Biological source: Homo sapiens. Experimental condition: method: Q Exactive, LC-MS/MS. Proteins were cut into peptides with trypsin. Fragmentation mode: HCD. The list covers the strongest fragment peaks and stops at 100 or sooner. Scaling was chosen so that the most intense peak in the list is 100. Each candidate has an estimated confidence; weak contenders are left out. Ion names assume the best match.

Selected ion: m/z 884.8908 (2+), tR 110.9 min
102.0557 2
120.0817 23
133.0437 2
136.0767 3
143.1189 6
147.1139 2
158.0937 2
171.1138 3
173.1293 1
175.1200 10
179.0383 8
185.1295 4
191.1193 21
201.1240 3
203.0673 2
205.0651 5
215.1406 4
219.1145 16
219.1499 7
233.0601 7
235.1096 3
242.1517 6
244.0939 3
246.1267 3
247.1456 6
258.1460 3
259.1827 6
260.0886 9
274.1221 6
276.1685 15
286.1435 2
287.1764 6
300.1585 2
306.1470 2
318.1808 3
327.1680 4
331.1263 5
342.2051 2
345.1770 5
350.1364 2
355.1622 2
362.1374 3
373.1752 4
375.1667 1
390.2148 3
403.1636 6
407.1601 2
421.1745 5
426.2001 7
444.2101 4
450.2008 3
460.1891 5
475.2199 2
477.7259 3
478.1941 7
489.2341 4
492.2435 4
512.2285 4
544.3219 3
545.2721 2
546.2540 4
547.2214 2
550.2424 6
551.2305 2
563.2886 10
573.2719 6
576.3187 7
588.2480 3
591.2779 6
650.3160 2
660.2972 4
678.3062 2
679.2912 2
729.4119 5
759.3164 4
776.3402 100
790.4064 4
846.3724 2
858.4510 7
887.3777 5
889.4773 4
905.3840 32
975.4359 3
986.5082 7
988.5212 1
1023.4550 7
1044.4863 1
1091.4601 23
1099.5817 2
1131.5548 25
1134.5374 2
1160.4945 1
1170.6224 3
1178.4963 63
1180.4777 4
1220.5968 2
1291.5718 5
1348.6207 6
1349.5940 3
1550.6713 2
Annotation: 102.0557 [imm(E)] | 120.0817 [imm(F)] | 133.0437 [imm(C(cam))] | 143.1189 [int GI-CO] | 158.0937 [y1-NH3] | 171.1138 [int GI] | 173.1293 [int IS-CO] | 175.1200 [y1] | 191.1193 [a2] | 201.1240 [int IS] | 203.0673 [int SD] | 219.1145 [b2] | 235.1096 [int FS] | 246.1267 [int SW-CO] | 258.1460 [int GIS] | 260.0886 [int SDG] | 274.1221 [int SW] | 276.1685 [y2] | 286.1435 [int DGI] | 306.1470 [b3] | 350.1364 [int FSD] | 373.1752 [int SDGI] | 390.2148 [y3] | 403.1636 [b4-H2O] | 407.1601 [int FSDG] | 421.1745 [b4] | 450.2008 [a5] | 460.1891 [b5-H2O] | 478.1941 [b5] | 550.2424 [y4] | 563.2886 [a6] | 573.2719 [b6-H2O] | 591.2779 [b6] | 650.3160 [a7] | 660.2972 [b7-H2O] | 678.3062 [b7] | 679.2912 [y5] | 759.3164 [y6-NH3] | 776.3402 [y6] | 846.3724 [b8-H2O] | 887.3777 [y7-H2O] | 905.3840 [y7] | 975.4359 [b9-H2O] | 1091.4601 [y8] | 1160.4945 [y9-H2O] | 1178.4963 [y9] | 1291.5718 [y10] | 1348.6207 [y11] | 1550.6713 [y13]
Possible peptides: {"AFSDGISWEPQ[Deamidated]C[Carbamidomethyl]NTR": "favoured, 80%", "AFSDGISWEPQC[Carbamidomethyl]N[Deamidated]TR": "outside chance, 20%"}
Protein match: Carotenoid-cleaving dioxygenase, mitochondrial (BCO2, Q9BYV7)
Position in protein: 318-332
Protein's organism: Homo sapiens